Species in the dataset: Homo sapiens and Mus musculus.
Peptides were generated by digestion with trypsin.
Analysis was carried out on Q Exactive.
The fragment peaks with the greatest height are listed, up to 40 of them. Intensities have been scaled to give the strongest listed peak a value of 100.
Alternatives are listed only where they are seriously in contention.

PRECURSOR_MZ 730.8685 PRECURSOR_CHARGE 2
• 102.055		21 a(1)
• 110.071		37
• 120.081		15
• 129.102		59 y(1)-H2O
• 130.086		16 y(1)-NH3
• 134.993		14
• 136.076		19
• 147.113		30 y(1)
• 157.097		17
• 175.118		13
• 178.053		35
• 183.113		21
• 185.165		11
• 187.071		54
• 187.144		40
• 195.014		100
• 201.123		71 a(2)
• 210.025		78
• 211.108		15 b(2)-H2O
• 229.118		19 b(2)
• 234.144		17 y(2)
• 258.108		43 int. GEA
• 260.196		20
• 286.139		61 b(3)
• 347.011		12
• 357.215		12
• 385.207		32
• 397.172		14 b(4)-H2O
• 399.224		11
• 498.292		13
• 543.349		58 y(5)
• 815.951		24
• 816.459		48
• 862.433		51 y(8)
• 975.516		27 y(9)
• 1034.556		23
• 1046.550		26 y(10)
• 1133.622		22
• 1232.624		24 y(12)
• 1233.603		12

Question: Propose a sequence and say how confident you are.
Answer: EVGEAICTDPLVSK (confidence 99%)

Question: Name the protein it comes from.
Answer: Succinate-semialdehyde dehydrogenase, mitochondrial (ALDH5A1, P51649, Homo sapiens), residues 266 to 279.

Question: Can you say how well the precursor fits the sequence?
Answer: Calculated m/z: 730.8687; error: -0.3 ppm.

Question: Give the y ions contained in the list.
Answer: y1, y2, y5, y8, y9, y10 and y12.